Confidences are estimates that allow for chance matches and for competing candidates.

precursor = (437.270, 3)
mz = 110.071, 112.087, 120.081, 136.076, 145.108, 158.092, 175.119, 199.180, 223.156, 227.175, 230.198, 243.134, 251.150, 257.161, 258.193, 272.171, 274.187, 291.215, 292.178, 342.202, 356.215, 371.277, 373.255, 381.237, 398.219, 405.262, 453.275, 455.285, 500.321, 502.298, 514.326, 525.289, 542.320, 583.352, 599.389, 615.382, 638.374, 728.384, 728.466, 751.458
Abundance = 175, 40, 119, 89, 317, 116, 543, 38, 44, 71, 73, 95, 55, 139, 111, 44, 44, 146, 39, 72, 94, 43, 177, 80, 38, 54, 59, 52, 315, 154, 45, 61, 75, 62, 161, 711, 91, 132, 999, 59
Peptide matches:
1) (itraq4)-FLHLLNRPR (confidence 99%)
Modified residues: an iTRAQ 4-plex tag on the N-terminus | Monoisotopic mass: 1308.7901 Da | Share of listed intensity explained: 32% | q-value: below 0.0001 | Observed mass: 1308.788 Da
Marked peaks: {"175.119": "y1", "145.108": "tag ion", "110.071": "imm. H", "120.081": "imm. F", "158.092": "y1-NH3", "638.374": "y5-NH3", "542.320": "b3", "525.289": "y4-NH3", "751.458": "y6-NH3", "453.275": "y7^2", "405.262": "b2", "514.326": "a3", "272.171": "y2", "112.087": "imm. R-NH3", "292.178": "b1"}

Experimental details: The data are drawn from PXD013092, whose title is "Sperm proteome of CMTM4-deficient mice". The sample comes from Mus musculus. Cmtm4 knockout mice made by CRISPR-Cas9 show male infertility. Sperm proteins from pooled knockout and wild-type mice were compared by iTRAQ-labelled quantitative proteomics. Recorded for this sample: material: sperm; itraq mix: Cmtm4 knockout and wild type. Enzyme used for proteolysis: trypsin. Spectrometer: Q Exactive.